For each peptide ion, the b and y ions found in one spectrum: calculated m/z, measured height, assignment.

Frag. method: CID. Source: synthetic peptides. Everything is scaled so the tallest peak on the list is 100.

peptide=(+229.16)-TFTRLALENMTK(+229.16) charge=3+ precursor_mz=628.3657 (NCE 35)
[
331.218 / 12 [b1]
368.221 / 17 [b4(2+)]
376.276 / 54 [y1]
424.763 / 8 [b5(2+)]
460.282 / 21 [b6(2+)]
477.323 / 88 [y2]
478.286 / 33 [b2]
516.824 / 21 [b7(2+)]
579.334 / 17 [b3]
581.345 / 79 [b8(2+)]
608.364 / 71 [y3]
638.367 / 58 [b9(2+)]
652.882 / 8 [y9(2+)]
703.405 / 38 [y10(2+)]
722.407 / 100 [y4]
735.435 / 4 [b4]
754.411 / 33 [b11(2+)]
776.940 / 58 [y11(2+)]
848.519 / 8 [b5]
851.449 / 33 [y5]
919.556 / 8 [b6]
964.534 / 12 [y6]
1032.640 / 8 [b7]
1035.571 / 8 [y7]
1148.655 / 8 [y8]
1161.683 / 12 [b8]
1275.726 / 4 [b9]
]

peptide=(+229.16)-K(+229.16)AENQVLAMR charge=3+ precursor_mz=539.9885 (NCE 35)
[
175.119 / 13 [y1]
245.644 / 5 [y4(2+)]
294.218 / 7 [b1(2+)]
306.159 / 2 [y2]
329.736 / 8 [b2(2+)]
359.207 / 1 [y6(2+)]
377.197 / 8 [y3]
394.258 / 37 [b3(2+)]
416.229 / 1 [y7(2+)]
451.279 / 22 [b4(2+)]
480.750 / 2 [y8(2+)]
490.281 / 19 [y4]
515.308 / 85 [b5(2+)]
564.843 / 86 [b6(2+)]
587.428 / 3 [b1]
589.349 / 13 [y5]
621.385 / 100 [b7(2+)]
656.903 / 71 [b8(2+)]
658.465 / 5 [b2]
717.408 / 10 [y6]
722.423 / 31 [b9(2+)]
787.508 / 2 [b3]
831.451 / 17 [y7]
901.551 / 1 [b4]
960.493 / 3 [y8]
1031.530 / 8 [y9]
]

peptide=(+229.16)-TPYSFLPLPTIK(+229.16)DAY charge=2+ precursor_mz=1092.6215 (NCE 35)
[
331.218 / 6 [b1]
591.334 / 5 [b3]
678.366 / 10 [b4]
725.403 / 10 [y4]
797.458 / 10 [y12(2+)]
825.434 / 35 [b5]
838.487 / 4 [y5]
909.052 / 13 [b12(2+)]
927.516 / 3 [y14(2+)]
938.518 / 56 [b6]
939.535 / 20 [y6]
966.566 / 63 [b13(2+)]
1002.085 / 17 [b14(2+)]
1035.571 / 5 [b7]
1036.588 / 48 [y7]
1148.655 / 15 [b8]
1149.672 / 11 [y8]
1245.708 / 5 [b9]
1246.724 / 100 [y9]
1346.756 / 2 [b10]
1359.808 / 18 [y10]
1459.840 / 2 [b11]
1506.877 / 7 [y11]
1593.909 / 5 [y12]
1854.025 / 18 [y14]
]

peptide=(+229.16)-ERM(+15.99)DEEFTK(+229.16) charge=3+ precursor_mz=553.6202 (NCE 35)
[
188.642 / 1 [y1(2+)]
239.165 / 2 [y2(2+)]
258.161 / 10 [b2(2+)]
312.700 / 4 [y3(2+)]
331.678 / 8 [b3(2+)]
359.213 / 9 [b1]
376.276 / 34 [y1]
377.221 / 8 [y4(2+)]
389.192 / 100 [b4(2+)]
441.742 / 3 [y5(2+)]
453.713 / 22 [b5(2+)]
477.323 / 55 [y2]
499.256 / 5 [y6(2+)]
515.314 / 12 [b2]
518.234 / 38 [b6(2+)]
572.773 / 1 [y7(2+)]
591.769 / 13 [b7(2+)]
624.392 / 39 [y3]
642.292 / 8 [b8(2+)]
650.824 / 10 [y8(2+)]
662.349 / 2 [b3]
753.434 / 38 [y4]
777.376 / 1 [b4]
882.477 / 61 [y5]
906.419 / 1 [b5]
997.504 / 2 [y6]
1035.461 / 2 [b6]
]

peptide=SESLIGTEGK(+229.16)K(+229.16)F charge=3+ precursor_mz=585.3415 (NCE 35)
[
217.082 / 4 [b2]
304.114 / 4 [b3]
417.198 / 10 [b4]
440.805 / 8 [y3(2+)]
469.315 / 39 [y4(2+)]
523.344 / 14 [y2]
530.282 / 100 [b5]
533.837 / 19 [y5(2+)]
612.871 / 99 [y7(2+)]
616.340 / 15 [b10(2+)]
669.413 / 35 [y8(2+)]
688.351 / 3 [b7]
725.955 / 7 [y9(2+)]
769.471 / 31 [y10(2+)]
794.969 / 4 [b11(2+)]
817.394 / 6 [b8]
874.415 / 1 [b9]
]

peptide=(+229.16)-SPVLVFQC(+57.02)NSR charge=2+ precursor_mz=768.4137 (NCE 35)
[
262.151 / 1 [y2]
317.202 / 27 [b1]
376.194 / 6 [y3]
512.256 / 2 [y8(2+)]
513.323 / 16 [b3]
536.225 / 6 [y4]
610.316 / 3 [y10(2+)]
626.407 / 32 [b4]
664.283 / 10 [y5]
725.476 / 45 [b5]
811.352 / 37 [y6]
872.544 / 13 [b6]
910.420 / 24 [y7]
1000.603 / 11 [b7]
1023.504 / 26 [y8]
1122.572 / 4 [y9]
1160.634 / 5 [b8]
1219.625 / 100 [y10]
1274.677 / 3 [b9]
1361.708 / 6 [b10]
]

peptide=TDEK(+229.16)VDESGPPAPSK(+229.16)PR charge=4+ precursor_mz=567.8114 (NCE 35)
[
175.119 / 2 [y1]
217.082 / 6 [b2]
272.172 / 9 [y2]
327.873 / 4 [y7(3+)]
346.124 / 6 [b3]
352.195 / 22 [b4(2+)]
358.734 / 1 [y4(2+)]
360.224 / 16 [y8(3+)]
379.231 / 4 [y9(3+)]
401.729 / 25 [b5(2+)]
407.261 / 6 [y5(2+)]
408.242 / 2 [y10(3+)]
442.779 / 4 [y6(2+)]
451.256 / 1 [y11(3+)]
459.243 / 24 [b6(2+)]
489.598 / 5 [y12(3+)]
491.306 / 16 [y7(2+)]
522.621 / 6 [y13(3+)]
523.764 / 22 [b7(2+)]
539.832 / 78 [y8(2+)]
595.791 / 14 [b9(2+)]
611.859 / 73 [y10(2+)]
629.430 / 2 [y3]
641.707 / 7 [y14(3+)]
644.317 / 7 [b10(2+)]
666.358 / 3 [b15(3+)]
676.380 / 48 [y11(2+)]
684.721 / 8 [y15(3+)]
692.843 / 3 [b11(2+)]
698.709 / 3 [b16(3+)]
703.382 / 10 [b4]
716.462 / 24 [y4]
728.362 / 12 [b12(2+)]
733.894 / 100 [y12(2+)]
783.428 / 12 [y13(2+)]
802.451 / 5 [b5]
813.514 / 4 [y5]
820.404 / 1 [b14(2+)]
884.552 / 2 [y6]
917.478 / 3 [b6]
981.604 / 5 [y7]
1190.574 / 2 [b9]
]

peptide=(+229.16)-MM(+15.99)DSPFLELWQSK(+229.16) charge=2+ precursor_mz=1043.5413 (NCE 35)
[
376.276 / 9 [y1]
463.308 / 18 [y2]
591.366 / 18 [y3]
623.273 / 45 [b3]
710.305 / 18 [b4]
777.446 / 27 [y4]
890.530 / 36 [y5]
1132.656 / 18 [y7]
1196.553 / 9 [b8]
1309.637 / 18 [b9]
1376.778 / 27 [y9]
1463.810 / 100 [y10]
]

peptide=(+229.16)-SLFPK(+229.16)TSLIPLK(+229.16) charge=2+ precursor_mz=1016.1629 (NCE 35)
[
317.202 / 5 [b1]
376.276 / 24 [y1]
430.286 / 13 [b2]
489.360 / 4 [y2]
566.860 / 1 [b6(2+)]
577.355 / 25 [b3]
586.413 / 100 [y3]
610.376 / 6 [b7(2+)]
666.918 / 15 [b8(2+)]
679.463 / 1 [y8(2+)]
699.497 / 13 [y4]
723.460 / 22 [b9(2+)]
727.989 / 51 [y9(2+)]
771.987 / 2 [b10(2+)]
801.523 / 21 [y10(2+)]
812.581 / 4 [y5]
828.529 / 4 [b11(2+)]
858.065 / 12 [y11(2+)]
899.613 / 9 [y6]
1000.660 / 7 [y7]
1031.665 / 6 [b5]
1132.713 / 7 [b6]
1219.745 / 7 [b7]
1332.829 / 30 [b8]
1357.918 / 2 [y8]
1445.913 / 81 [b9]
1454.971 / 36 [y9]
1602.039 / 7 [y10]
1656.050 / 7 [b11]
]

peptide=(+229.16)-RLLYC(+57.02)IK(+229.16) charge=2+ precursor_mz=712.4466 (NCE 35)
[
376.276 / 91 [y1]
386.271 / 36 [b1]
463.273 / 3 [y5(2+)]
468.270 / 8 [b5(2+)]
489.360 / 30 [y2]
499.355 / 12 [b2]
524.812 / 9 [b6(2+)]
612.439 / 33 [b3]
649.390 / 49 [y3]
775.503 / 15 [b4]
812.454 / 54 [y4]
925.538 / 40 [y5]
935.533 / 16 [b5]
1038.622 / 100 [y6]
1048.617 / 52 [b6]
]

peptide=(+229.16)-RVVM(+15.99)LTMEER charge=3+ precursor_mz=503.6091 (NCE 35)
[
175.119 / 14 [y1]
304.162 / 59 [y2]
433.204 / 3 [y3]
473.291 / 17 [b6(2+)]
485.340 / 3 [b2]
538.812 / 10 [b7(2+)]
564.245 / 7 [y4]
603.333 / 100 [b8(2+)]
665.292 / 10 [y5]
667.854 / 17 [b9(2+)]
778.376 / 3 [y6]
]